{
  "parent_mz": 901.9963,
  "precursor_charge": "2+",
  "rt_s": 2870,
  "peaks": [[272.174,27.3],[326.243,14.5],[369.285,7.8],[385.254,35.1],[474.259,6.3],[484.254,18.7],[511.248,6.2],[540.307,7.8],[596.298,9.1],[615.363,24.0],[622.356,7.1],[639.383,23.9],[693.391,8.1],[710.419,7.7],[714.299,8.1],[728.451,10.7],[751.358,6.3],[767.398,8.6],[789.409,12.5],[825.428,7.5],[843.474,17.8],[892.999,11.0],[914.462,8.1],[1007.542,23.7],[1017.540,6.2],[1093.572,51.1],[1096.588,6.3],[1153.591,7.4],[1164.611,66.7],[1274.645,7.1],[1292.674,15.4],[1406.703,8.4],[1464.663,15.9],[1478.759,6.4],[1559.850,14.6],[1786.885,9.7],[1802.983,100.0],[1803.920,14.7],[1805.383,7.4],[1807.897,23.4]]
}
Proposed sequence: LLVANQASYDIMVIPR (0.99)
Formula: C81H135N21O23S; Theoretical neutral mass: 1801.9760 Da; Bonds covered: 10 of 15; Neutral mass: 1801.978 Da
Annotation: 1802.983 is prec, 1164.611 is y10, 1093.572 is y9, 385.254 is y3, 272.174 is y2, 615.363 is y5, 639.383 is b6, 843.474 is y7, 1292.674 is y11, 326.243 is b3, 892.999 is prec-H2O²⁺, 728.451 is y6, 1406.703 is y12, 693.391 is b7-NH3, 710.419 is b7, 622.356 is b6-NH3, 1274.645 is y11-H2O

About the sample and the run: The sample comes from Flavobacterium johnsoniae. Proteins were subjected to digestion with trypsin. The data come from timsTOF Pro.